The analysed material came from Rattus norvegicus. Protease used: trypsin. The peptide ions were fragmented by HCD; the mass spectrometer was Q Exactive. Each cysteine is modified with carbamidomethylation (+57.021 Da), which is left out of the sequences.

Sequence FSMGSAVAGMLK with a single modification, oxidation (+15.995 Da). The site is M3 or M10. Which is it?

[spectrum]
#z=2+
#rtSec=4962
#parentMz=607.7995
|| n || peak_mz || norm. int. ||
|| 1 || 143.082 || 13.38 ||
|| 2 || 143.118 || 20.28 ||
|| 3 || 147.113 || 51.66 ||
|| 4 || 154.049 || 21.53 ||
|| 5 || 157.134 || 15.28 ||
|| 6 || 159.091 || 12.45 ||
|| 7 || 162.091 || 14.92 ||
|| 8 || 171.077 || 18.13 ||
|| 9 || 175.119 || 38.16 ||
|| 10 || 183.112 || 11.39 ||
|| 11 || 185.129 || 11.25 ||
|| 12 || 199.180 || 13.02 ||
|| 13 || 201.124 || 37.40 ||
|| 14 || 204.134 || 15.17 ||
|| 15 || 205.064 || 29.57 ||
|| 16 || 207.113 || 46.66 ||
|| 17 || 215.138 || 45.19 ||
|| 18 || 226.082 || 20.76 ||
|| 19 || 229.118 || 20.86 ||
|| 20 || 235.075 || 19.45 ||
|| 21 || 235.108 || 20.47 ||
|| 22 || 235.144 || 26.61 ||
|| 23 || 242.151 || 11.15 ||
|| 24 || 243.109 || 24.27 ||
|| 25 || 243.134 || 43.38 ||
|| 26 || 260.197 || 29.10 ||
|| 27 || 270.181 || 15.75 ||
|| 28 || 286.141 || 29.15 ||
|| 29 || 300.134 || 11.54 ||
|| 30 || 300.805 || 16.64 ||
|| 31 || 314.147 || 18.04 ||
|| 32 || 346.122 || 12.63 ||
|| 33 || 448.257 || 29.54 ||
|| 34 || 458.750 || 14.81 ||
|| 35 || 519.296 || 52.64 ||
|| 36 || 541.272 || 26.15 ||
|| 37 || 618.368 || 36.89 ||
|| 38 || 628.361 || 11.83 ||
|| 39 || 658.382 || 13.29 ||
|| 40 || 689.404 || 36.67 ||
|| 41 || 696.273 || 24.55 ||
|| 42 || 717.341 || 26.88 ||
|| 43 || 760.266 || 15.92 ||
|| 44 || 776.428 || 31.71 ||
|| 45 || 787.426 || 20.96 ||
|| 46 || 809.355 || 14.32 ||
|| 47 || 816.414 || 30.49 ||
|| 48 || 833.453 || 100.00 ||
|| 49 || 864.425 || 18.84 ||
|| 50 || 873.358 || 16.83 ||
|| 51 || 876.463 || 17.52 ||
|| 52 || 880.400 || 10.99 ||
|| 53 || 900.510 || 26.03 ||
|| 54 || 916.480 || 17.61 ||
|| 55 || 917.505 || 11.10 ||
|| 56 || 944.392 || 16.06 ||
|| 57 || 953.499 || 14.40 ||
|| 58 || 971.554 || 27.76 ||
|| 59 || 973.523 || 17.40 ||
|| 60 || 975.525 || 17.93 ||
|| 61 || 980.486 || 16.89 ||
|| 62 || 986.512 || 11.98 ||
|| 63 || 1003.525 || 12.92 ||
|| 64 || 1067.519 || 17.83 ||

The location is M3: FSM(ox)GSAVAGMLK. Ion(s) y5+ at 519.296, y6+ at 618.368 and y9+ at 833.453: match for M3, no match for M10.

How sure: 0.99
Peak identities: y1+ 147.113; a2+ 207.113; b2+ 235.108; int. AVA 242.151; y2+ 260.197; y4+ 448.257; y5+ 519.296; y6+ 618.368; y7+ 689.404; y8+ 776.428; y9+ 833.453; y10+ 980.486; y11-CH4SO+ 1003.525; y11+ 1067.519